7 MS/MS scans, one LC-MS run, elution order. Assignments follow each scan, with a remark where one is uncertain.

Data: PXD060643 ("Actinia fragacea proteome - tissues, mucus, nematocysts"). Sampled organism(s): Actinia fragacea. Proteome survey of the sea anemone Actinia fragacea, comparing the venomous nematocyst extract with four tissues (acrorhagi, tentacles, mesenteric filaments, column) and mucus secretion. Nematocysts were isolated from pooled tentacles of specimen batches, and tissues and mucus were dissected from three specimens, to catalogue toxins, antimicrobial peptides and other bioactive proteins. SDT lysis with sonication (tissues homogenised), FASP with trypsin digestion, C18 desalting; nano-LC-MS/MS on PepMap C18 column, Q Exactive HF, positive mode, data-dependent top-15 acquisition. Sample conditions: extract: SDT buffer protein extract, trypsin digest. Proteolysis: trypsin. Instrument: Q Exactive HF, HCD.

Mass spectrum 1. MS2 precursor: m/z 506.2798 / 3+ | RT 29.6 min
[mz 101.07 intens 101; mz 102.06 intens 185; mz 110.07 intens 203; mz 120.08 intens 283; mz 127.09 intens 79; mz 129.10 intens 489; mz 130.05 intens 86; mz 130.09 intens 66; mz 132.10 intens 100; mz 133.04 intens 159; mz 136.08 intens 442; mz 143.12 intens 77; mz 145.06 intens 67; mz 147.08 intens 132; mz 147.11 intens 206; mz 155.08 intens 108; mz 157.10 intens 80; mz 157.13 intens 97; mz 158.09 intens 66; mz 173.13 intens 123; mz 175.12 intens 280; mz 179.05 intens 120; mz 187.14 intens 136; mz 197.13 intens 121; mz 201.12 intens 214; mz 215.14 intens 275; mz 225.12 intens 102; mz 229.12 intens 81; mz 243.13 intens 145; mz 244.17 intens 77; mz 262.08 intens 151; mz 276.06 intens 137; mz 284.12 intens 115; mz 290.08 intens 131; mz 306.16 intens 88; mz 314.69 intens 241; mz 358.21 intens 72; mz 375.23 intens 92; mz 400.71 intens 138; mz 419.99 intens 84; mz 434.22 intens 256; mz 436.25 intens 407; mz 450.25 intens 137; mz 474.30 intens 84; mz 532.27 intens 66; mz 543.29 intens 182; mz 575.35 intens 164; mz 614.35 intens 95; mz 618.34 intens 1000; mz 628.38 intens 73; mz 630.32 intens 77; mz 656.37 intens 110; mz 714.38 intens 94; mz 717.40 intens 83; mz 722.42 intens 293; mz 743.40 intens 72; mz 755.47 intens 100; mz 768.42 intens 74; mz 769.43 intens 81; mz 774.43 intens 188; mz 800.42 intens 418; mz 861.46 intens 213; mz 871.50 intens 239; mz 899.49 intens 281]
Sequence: KREEISGVLAQMR
Posterior probability: 0.99
PTMs: none
Chemical formula: C63H113N21O20S
Intensity explained: 38%
Precursor neutral mass: 1515.818 Da
Matched peaks:
[mz 101.07 intens 101 <imm(Q)>; mz 102.06 intens 185 <imm(E)>; mz 110.07 intens 203 <unknown>; mz 120.08 intens 283 <unknown>; mz 127.09 intens 79 <unknown>; mz 129.10 intens 489 <unknown>; mz 130.05 intens 86 <unknown>; mz 130.09 intens 66 <unknown>; mz 132.10 intens 100 <unknown>; mz 133.04 intens 159 <unknown>; mz 136.08 intens 442 <unknown>; mz 143.12 intens 77 <unknown>; mz 145.06 intens 67 <unknown>; mz 147.08 intens 132 <unknown>; mz 147.11 intens 206 <unknown>; mz 155.08 intens 108 <unknown>; mz 157.10 intens 80 <unknown>; mz 157.13 intens 97 <unknown>; mz 158.09 intens 66 <y(1)-NH3>; mz 173.13 intens 123 <unknown>; mz 175.12 intens 280 <y(1)>; mz 179.05 intens 120 <unknown>; mz 187.14 intens 136 <unknown>; mz 197.13 intens 121 <unknown>; mz 201.12 intens 214 <unknown>; mz 215.14 intens 275 <unknown>; mz 225.12 intens 102 <unknown>; mz 229.12 intens 81 <unknown>; mz 243.13 intens 145 <unknown>; mz 244.17 intens 77 <unknown>; mz 262.08 intens 151 <unknown>; mz 276.06 intens 137 <unknown>; mz 284.12 intens 115 <unknown>; mz 290.08 intens 131 <unknown>; mz 306.16 intens 88 <y(2)>; mz 314.69 intens 241 <unknown>; mz 358.21 intens 72 <unknown>; mz 375.23 intens 92 <unknown>; mz 400.71 intens 138 <b(7)^2+>; mz 419.99 intens 84 <unknown>; mz 434.22 intens 256 <y(3)>; mz 436.25 intens 407 <unknown>; mz 450.25 intens 137 <b(8)^2+>; mz 474.30 intens 84 <unknown>; mz 532.27 intens 66 <unknown>; mz 543.29 intens 182 <b(4)>; mz 575.35 intens 164 <unknown>; mz 614.35 intens 95 <unknown>; mz 618.34 intens 1000 <y(5)>; mz 628.38 intens 73 <a(5)>; mz 630.32 intens 77 <unknown>; mz 656.37 intens 110 <b(5)>; mz 714.38 intens 94 <unknown>; mz 717.40 intens 83 <y(6)>; mz 722.42 intens 293 <unknown>; mz 743.40 intens 72 <b(6)>; mz 755.47 intens 100 <unknown>; mz 768.42 intens 74 <unknown>; mz 769.43 intens 81 <unknown>; mz 774.43 intens 188 <y(7)>; mz 800.42 intens 418 <b(7)>; mz 861.46 intens 213 <y(8)>; mz 871.50 intens 239 <a(8)>; mz 899.49 intens 281 <b(8)>]

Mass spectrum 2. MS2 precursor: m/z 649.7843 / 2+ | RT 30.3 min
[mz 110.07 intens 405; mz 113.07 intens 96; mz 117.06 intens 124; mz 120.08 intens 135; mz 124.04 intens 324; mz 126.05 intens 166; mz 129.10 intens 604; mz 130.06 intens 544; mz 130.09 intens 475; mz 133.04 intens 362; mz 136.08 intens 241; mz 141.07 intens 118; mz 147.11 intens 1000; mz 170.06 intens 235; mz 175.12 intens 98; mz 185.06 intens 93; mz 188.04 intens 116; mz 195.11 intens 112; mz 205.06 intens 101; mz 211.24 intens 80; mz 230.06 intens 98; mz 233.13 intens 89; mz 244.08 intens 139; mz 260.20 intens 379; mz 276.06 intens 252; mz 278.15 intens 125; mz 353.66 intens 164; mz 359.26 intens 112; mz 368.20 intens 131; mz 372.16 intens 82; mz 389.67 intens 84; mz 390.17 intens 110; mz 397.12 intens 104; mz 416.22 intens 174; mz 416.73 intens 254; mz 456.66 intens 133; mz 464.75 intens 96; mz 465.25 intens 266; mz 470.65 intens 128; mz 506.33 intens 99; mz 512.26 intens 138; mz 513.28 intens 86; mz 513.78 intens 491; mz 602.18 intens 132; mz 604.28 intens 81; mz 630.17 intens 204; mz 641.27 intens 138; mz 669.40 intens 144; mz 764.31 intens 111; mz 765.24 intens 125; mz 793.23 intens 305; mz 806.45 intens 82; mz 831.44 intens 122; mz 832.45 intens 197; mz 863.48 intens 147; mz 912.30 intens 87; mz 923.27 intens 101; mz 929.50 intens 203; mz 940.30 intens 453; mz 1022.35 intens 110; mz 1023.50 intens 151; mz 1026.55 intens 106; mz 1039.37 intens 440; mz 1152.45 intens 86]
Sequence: C(+57.02)DC(+57.02)GHYFVIK
Posterior probability: 0.99
PTMs: carbamidomethylation on C1 and carbamidomethylation on C3
Chemical formula: C57H83N15O16S2
Intensity explained: 55%
Precursor neutral mass: 1297.554 Da
Matched peaks:
[mz 110.07 intens 405 <imm(H)>; mz 113.07 intens 96 <unknown>; mz 117.06 intens 124 <unknown>; mz 120.08 intens 135 <imm(F)>; mz 124.04 intens 324 <unknown>; mz 126.05 intens 166 <unknown>; mz 129.10 intens 604 <y(1)-H2O>; mz 130.06 intens 544 <unknown>; mz 130.09 intens 475 <y(1)-NH3>; mz 133.04 intens 362 <a(1)>; mz 136.08 intens 241 <imm(Y)>; mz 141.07 intens 118 <unknown>; mz 147.11 intens 1000 <y(1)>; mz 170.06 intens 235 <unknown>; mz 175.12 intens 98 <unknown>; mz 185.06 intens 93 <unknown>; mz 188.04 intens 116 <unknown>; mz 195.11 intens 112 <unknown>; mz 205.06 intens 101 <unknown>; mz 211.24 intens 80 <unknown>; mz 230.06 intens 98 <unknown>; mz 233.13 intens 89 <unknown>; mz 244.08 intens 139 <unknown>; mz 260.20 intens 379 <y(2)>; mz 276.06 intens 252 <b(2)>; mz 278.15 intens 125 <unknown>; mz 353.66 intens 164 <unknown>; mz 359.26 intens 112 <y(3)>; mz 368.20 intens 131 <unknown>; mz 372.16 intens 82 <unknown>; mz 389.67 intens 84 <unknown>; mz 390.17 intens 110 <unknown>; mz 397.12 intens 104 <b(6)^2+>; mz 416.22 intens 174 <unknown>; mz 416.73 intens 254 <unknown>; mz 456.66 intens 133 <unknown>; mz 464.75 intens 96 <unknown>; mz 465.25 intens 266 <unknown>; mz 470.65 intens 128 <b(7)^2+>; mz 506.33 intens 99 <y(4)>; mz 512.26 intens 138 <y(8)^2+>; mz 513.28 intens 86 <unknown>; mz 513.78 intens 491 <unknown>; mz 602.18 intens 132 <a(5)>; mz 604.28 intens 81 <unknown>; mz 630.17 intens 204 <b(5)>; mz 641.27 intens 138 <parent-NH3^2+>; mz 669.40 intens 144 <y(5)>; mz 764.31 intens 111 <unknown>; mz 765.24 intens 125 <a(6)>; mz 793.23 intens 305 <b(6)>; mz 806.45 intens 82 <y(6)>; mz 831.44 intens 122 <unknown>; mz 832.45 intens 197 <unknown>; mz 863.48 intens 147 <y(7)>; mz 912.30 intens 87 <a(7)>; mz 923.27 intens 101 <unknown>; mz 929.50 intens 203 <unknown>; mz 940.30 intens 453 <b(7)>; mz 1022.35 intens 110 <unknown>; mz 1023.50 intens 151 <y(8)>; mz 1026.55 intens 106 <unknown>; mz 1039.37 intens 440 <b(8)>; mz 1152.45 intens 86 <b(9)>]

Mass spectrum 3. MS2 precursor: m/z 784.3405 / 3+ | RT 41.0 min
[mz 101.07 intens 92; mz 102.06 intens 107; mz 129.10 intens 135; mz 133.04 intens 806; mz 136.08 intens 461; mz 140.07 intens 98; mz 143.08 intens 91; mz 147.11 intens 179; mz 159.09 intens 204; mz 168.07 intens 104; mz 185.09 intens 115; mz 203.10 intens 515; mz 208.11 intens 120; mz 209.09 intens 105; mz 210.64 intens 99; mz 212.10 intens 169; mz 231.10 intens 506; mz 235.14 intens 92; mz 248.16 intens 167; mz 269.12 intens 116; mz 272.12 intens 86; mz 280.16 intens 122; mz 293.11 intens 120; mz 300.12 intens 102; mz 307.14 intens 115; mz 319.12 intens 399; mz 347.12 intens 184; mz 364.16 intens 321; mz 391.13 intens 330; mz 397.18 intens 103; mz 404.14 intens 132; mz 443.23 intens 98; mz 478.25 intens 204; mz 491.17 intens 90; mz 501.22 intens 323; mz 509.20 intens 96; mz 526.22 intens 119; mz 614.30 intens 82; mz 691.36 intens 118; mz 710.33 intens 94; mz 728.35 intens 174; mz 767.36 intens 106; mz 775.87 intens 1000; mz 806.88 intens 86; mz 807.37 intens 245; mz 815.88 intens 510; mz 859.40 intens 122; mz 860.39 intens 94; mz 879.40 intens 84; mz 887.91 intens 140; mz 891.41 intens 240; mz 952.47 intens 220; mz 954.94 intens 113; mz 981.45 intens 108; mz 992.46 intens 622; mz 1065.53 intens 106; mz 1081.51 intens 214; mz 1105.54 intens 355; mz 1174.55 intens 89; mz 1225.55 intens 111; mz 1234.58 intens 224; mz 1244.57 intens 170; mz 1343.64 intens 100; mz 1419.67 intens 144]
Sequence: TEC(+57.02)WGSPNGQEITYNLHGC(+57.02)K
Posterior probability: 0.99
PTMs: carbamidomethylation on C3 and carbamidomethylation on C19
Chemical formula: C99H147N29O34S2
Intensity explained: 68%
Precursor neutral mass: 2350.000 Da
Matched peaks:
[mz 101.07 intens 92 <imm(Q)>; mz 102.06 intens 107 <imm(E)>; mz 129.10 intens 135 <y(1)-H2O>; mz 133.04 intens 806 <imm(C(cam))>; mz 136.08 intens 461 <imm(Y)>; mz 140.07 intens 98 <unknown>; mz 143.08 intens 91 <unknown>; mz 147.11 intens 179 <y(1)>; mz 159.09 intens 204 <imm(W)>; mz 168.07 intens 104 <unknown>; mz 185.09 intens 115 <internal SP>; mz 203.10 intens 515 <a(2)>; mz 208.11 intens 120 <unknown>; mz 209.09 intens 105 <unknown>; mz 210.64 intens 99 <unknown>; mz 212.10 intens 169 <internal PN>; mz 231.10 intens 506 <b(2)>; mz 235.14 intens 92 <unknown>; mz 248.16 intens 167 <unknown>; mz 269.12 intens 116 <internal PNG>; mz 272.12 intens 86 <unknown>; mz 280.16 intens 122 <unknown>; mz 293.11 intens 120 <unknown>; mz 300.12 intens 102 <unknown>; mz 307.14 intens 115 <y(2)>; mz 319.12 intens 399 <internal C(+57.02)W-CO>; mz 347.12 intens 184 <internal C(+57.02)W>; mz 364.16 intens 321 <y(3)>; mz 391.13 intens 330 <b(3)>; mz 397.18 intens 103 <internal PNGQ>; mz 404.14 intens 132 <internal C(+57.02)WG>; mz 443.23 intens 98 <unknown>; mz 478.25 intens 204 <unknown>; mz 491.17 intens 90 <internal C(+57.02)WGS>; mz 501.22 intens 323 <y(4)>; mz 509.20 intens 96 <unknown>; mz 526.22 intens 119 <internal PNGQE>; mz 614.30 intens 82 <y(5)>; mz 691.36 intens 118 <unknown>; mz 710.33 intens 94 <y(12)^2+>; mz 728.35 intens 174 <y(6)>; mz 767.36 intens 106 <y(13)^2+>; mz 775.87 intens 1000 <unknown>; mz 806.88 intens 86 <y(14)-H2O^2+>; mz 807.37 intens 245 <y(14)-NH3^2+>; mz 815.88 intens 510 <y(14)^2+>; mz 859.40 intens 122 <y(15)^2+>; mz 860.39 intens 94 <unknown>; mz 879.40 intens 84 <y(16)-NH3^2+>; mz 887.91 intens 140 <y(16)^2+>; mz 891.41 intens 240 <y(7)>; mz 952.47 intens 220 <unknown>; mz 954.94 intens 113 <unknown>; mz 981.45 intens 108 <unknown>; mz 992.46 intens 622 <y(8)>; mz 1065.53 intens 106 <unknown>; mz 1081.51 intens 214 <unknown>; mz 1105.54 intens 355 <y(9)>; mz 1174.55 intens 89 <unknown>; mz 1225.55 intens 111 <unknown>; mz 1234.58 intens 224 <y(10)>; mz 1244.57 intens 170 <unknown>; mz 1343.64 intens 100 <unknown>; mz 1419.67 intens 144 <y(12)>]

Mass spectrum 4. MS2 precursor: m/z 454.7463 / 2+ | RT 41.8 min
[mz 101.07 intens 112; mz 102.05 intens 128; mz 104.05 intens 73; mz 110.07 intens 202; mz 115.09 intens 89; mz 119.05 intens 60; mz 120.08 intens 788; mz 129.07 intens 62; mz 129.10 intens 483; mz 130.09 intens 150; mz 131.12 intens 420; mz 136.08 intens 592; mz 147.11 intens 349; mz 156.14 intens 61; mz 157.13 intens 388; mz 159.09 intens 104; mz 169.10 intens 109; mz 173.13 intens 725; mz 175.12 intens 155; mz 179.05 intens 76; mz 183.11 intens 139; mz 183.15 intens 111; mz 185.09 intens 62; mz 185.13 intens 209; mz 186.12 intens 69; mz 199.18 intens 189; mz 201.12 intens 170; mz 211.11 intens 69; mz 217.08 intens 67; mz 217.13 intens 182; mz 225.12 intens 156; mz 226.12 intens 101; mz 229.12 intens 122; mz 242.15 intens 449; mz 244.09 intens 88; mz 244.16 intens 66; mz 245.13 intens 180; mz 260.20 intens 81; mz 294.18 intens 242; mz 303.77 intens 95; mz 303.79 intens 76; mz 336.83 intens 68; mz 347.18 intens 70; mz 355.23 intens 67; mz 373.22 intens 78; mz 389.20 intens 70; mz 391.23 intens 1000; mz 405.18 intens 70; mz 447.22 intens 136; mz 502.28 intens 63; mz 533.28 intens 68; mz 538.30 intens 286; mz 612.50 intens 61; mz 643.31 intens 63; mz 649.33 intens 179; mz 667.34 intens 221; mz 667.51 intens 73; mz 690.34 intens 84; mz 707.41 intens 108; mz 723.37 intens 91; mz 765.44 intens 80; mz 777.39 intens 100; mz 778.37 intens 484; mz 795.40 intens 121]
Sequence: LQEFPFK
Posterior probability: 0.98
PTMs: none
Chemical formula: C45H65N9O11
Intensity explained: 47%
Precursor neutral mass: 907.478 Da
Matched peaks:
[mz 101.07 intens 112 <imm(Q)>; mz 102.05 intens 128 <imm(E)>; mz 104.05 intens 73 <unknown>; mz 110.07 intens 202 <unknown>; mz 115.09 intens 89 <unknown>; mz 119.05 intens 60 <unknown>; mz 120.08 intens 788 <imm(F)>; mz 129.07 intens 62 <unknown>; mz 129.10 intens 483 <y(1)-H2O>; mz 130.09 intens 150 <y(1)-NH3>; mz 131.12 intens 420 <unknown>; mz 136.08 intens 592 <unknown>; mz 147.11 intens 349 <y(1)>; mz 156.14 intens 61 <unknown>; mz 157.13 intens 388 <unknown>; mz 159.09 intens 104 <unknown>; mz 169.10 intens 109 <unknown>; mz 173.13 intens 725 <unknown>; mz 175.12 intens 155 <unknown>; mz 179.05 intens 76 <unknown>; mz 183.11 intens 139 <unknown>; mz 183.15 intens 111 <unknown>; mz 185.09 intens 62 <unknown>; mz 185.13 intens 209 <unknown>; mz 186.12 intens 69 <unknown>; mz 199.18 intens 189 <unknown>; mz 201.12 intens 170 <unknown>; mz 211.11 intens 69 <unknown>; mz 217.08 intens 67 <unknown>; mz 217.13 intens 182 <unknown>; mz 225.12 intens 156 <b(2)-NH3>; mz 226.12 intens 101 <unknown>; mz 229.12 intens 122 <unknown>; mz 242.15 intens 449 <b(2)>; mz 244.09 intens 88 <unknown>; mz 244.16 intens 66 <unknown>; mz 245.13 intens 180 <unknown>; mz 260.20 intens 81 <unknown>; mz 294.18 intens 242 <y(2)>; mz 303.77 intens 95 <unknown>; mz 303.79 intens 76 <unknown>; mz 336.83 intens 68 <unknown>; mz 347.18 intens 70 <unknown>; mz 355.23 intens 67 <unknown>; mz 373.22 intens 78 <y(3)-H2O>; mz 389.20 intens 70 <y(6)-H2O^2+>; mz 391.23 intens 1000 <y(3)>; mz 405.18 intens 70 <internal QEF>; mz 447.22 intens 136 <unknown>; mz 502.28 intens 63 <unknown>; mz 533.28 intens 68 <unknown>; mz 538.30 intens 286 <y(4)>; mz 612.50 intens 61 <unknown>; mz 643.31 intens 63 <unknown>; mz 649.33 intens 179 <y(5)-H2O>; mz 667.34 intens 221 <y(5)>; mz 667.51 intens 73 <unknown>; mz 690.34 intens 84 <unknown>; mz 707.41 intens 108 <unknown>; mz 723.37 intens 91 <unknown>; mz 765.44 intens 80 <unknown>; mz 777.39 intens 100 <y(6)-H2O>; mz 778.37 intens 484 <y(6)-NH3>; mz 795.40 intens 121 <y(6)>]

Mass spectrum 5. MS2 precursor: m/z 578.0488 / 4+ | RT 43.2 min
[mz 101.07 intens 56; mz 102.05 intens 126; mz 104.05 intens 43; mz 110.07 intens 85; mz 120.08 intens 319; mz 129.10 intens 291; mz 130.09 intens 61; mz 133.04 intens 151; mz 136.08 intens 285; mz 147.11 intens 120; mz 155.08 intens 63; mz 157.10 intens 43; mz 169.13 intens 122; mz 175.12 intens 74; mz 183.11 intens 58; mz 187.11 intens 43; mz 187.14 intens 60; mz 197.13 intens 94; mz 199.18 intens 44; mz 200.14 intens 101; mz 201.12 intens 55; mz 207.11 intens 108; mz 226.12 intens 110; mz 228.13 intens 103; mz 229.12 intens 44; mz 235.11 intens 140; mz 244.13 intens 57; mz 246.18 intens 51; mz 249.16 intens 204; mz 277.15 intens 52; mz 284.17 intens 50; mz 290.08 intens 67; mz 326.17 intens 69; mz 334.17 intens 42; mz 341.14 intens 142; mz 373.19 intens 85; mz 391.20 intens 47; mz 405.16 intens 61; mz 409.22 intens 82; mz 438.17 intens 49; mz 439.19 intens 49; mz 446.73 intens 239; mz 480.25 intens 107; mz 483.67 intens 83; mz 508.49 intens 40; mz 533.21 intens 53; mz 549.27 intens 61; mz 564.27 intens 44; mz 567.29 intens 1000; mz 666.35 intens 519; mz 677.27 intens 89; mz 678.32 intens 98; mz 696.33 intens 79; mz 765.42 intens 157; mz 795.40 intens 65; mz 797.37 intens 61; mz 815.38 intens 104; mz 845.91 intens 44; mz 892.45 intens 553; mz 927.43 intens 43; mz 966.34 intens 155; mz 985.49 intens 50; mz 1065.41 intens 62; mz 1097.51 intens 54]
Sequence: LNEKDNTLGVSFVPVEPGEHK
Posterior probability: 0.99
PTMs: none
Chemical formula: C102H161N27O34
Intensity explained: 59%
Precursor neutral mass: 2308.166 Da
Matched peaks:
[mz 101.07 intens 56 <unknown>; mz 102.05 intens 126 <imm(E)>; mz 104.05 intens 43 <unknown>; mz 110.07 intens 85 <imm(H)>; mz 120.08 intens 319 <imm(F)>; mz 129.10 intens 291 <y(1)-H2O>; mz 130.09 intens 61 <y(1)-NH3>; mz 133.04 intens 151 <unknown>; mz 136.08 intens 285 <unknown>; mz 147.11 intens 120 <y(1)>; mz 155.08 intens 63 <internal PG>; mz 157.10 intens 43 <internal GV>; mz 169.13 intens 122 <internal VP-CO>; mz 175.12 intens 74 <unknown>; mz 183.11 intens 58 <unknown>; mz 187.11 intens 43 <internal VS>; mz 187.14 intens 60 <unknown>; mz 197.13 intens 94 <internal VP>; mz 199.18 intens 44 <unknown>; mz 200.14 intens 101 <a(2)>; mz 201.12 intens 55 <internal VE-CO>; mz 207.11 intens 108 <y(3)^2+>; mz 226.12 intens 110 <unknown>; mz 228.13 intens 103 <b(2)>; mz 229.12 intens 44 <internal VE>; mz 235.11 intens 140 <internal SF>; mz 244.13 intens 57 <internal KD>; mz 246.18 intens 51 <unknown>; mz 249.16 intens 204 <unknown>; mz 277.15 intens 52 <unknown>; mz 284.17 intens 50 <y(2)>; mz 290.08 intens 67 <unknown>; mz 326.17 intens 69 <internal PVE>; mz 334.17 intens 42 <internal VSF>; mz 341.14 intens 142 <unknown>; mz 373.19 intens 85 <unknown>; mz 391.20 intens 47 <internal GVSF>; mz 405.16 intens 61 <unknown>; mz 409.22 intens 82 <unknown>; mz 438.17 intens 49 <unknown>; mz 439.19 intens 49 <unknown>; mz 446.73 intens 239 <y(8)^2+>; mz 480.25 intens 107 <unknown>; mz 483.67 intens 83 <unknown>; mz 508.49 intens 40 <unknown>; mz 533.21 intens 53 <unknown>; mz 549.27 intens 61 <y(5)-H2O>; mz 564.27 intens 44 <unknown>; mz 567.29 intens 1000 <y(5)>; mz 666.35 intens 519 <unknown>; mz 677.27 intens 89 <unknown>; mz 678.32 intens 98 <y(6)-H2O>; mz 696.33 intens 79 <y(6)>; mz 765.42 intens 157 <unknown>; mz 795.40 intens 65 <y(7)>; mz 797.37 intens 61 <b(7)-H2O>; mz 815.38 intens 104 <b(7)>; mz 845.91 intens 44 <unknown>; mz 892.45 intens 553 <y(8)>; mz 927.43 intens 43 <unknown>; mz 966.34 intens 155 <unknown>; mz 985.49 intens 50 <b(9)>; mz 1065.41 intens 62 <unknown>; mz 1097.51 intens 54 <unknown>]
Probably co-isolated: C(+57.02)KDC(+57.02)LC(+57.02)EVVSAYAR (3+, m/z 577.59): y(1) 175.12, y(3) 409.22, y(4) 480.25, y(6) 666.35, b(5) 677.27, y(7) 765.42, b(7) 966.34, b(8) 1065.41

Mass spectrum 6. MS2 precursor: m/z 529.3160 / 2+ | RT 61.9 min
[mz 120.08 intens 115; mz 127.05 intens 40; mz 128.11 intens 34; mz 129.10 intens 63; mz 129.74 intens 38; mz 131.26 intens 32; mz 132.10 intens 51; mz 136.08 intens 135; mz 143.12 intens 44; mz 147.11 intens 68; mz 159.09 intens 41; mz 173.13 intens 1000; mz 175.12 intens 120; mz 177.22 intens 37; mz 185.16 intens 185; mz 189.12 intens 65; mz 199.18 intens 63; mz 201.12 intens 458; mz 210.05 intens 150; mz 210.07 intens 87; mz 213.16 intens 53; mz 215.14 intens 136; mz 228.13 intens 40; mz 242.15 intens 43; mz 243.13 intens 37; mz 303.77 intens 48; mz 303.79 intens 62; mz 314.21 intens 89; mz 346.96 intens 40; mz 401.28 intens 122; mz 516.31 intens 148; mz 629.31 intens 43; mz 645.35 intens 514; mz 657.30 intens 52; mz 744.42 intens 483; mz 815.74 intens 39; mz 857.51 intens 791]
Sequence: unknown
Precursor neutral mass: 1056.617 Da

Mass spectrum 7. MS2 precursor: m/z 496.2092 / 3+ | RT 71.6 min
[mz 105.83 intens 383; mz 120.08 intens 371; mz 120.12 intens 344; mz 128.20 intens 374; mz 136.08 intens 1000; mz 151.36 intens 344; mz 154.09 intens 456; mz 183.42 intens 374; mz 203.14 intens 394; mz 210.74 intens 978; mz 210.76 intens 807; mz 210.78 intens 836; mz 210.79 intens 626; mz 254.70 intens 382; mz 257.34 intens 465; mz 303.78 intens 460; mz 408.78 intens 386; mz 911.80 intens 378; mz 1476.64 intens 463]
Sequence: unknown
Precursor neutral mass: 1485.606 Da